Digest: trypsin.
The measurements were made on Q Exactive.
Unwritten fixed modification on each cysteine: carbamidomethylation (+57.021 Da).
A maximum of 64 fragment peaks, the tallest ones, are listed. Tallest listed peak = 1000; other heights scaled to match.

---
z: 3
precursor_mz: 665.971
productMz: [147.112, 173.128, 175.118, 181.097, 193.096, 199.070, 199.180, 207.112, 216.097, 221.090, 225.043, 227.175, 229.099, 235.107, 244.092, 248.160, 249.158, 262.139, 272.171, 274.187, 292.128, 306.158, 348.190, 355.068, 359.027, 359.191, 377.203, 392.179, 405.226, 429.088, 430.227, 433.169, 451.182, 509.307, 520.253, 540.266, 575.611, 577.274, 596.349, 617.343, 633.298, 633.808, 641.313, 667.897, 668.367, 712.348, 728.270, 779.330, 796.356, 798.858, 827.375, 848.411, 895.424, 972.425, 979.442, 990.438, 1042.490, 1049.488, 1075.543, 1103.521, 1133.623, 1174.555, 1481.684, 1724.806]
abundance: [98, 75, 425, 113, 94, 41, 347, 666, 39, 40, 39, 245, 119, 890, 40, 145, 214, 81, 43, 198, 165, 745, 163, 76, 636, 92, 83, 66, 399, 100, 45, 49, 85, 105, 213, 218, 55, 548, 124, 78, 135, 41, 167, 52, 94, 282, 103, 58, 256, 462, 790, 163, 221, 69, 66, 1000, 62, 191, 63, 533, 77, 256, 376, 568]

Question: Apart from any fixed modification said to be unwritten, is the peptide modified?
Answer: No.

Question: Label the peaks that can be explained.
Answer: 147.112: y1, 248.160: y2, 348.190: int YAL, 359.191: y3-H2O, 377.203: y3, 392.179: int LYD, 451.182: int YDAT, 540.266: y4, 641.313: y5, 712.348: y6, 827.375: y7, 972.425: y8-H2O, 990.438: y8, 1103.521: y9, 1174.555: y10

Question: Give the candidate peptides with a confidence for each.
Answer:
#1 LNDCRYALYDATYETK (confidence 0.90)

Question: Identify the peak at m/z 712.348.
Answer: m/z 712.348 corresponds to y6, i.e. the last 6 residues (ATYETK), charge 1+.

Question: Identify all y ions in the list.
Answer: y1, y2, y3, y4, y5, y6, y7, y8, y9 and y10.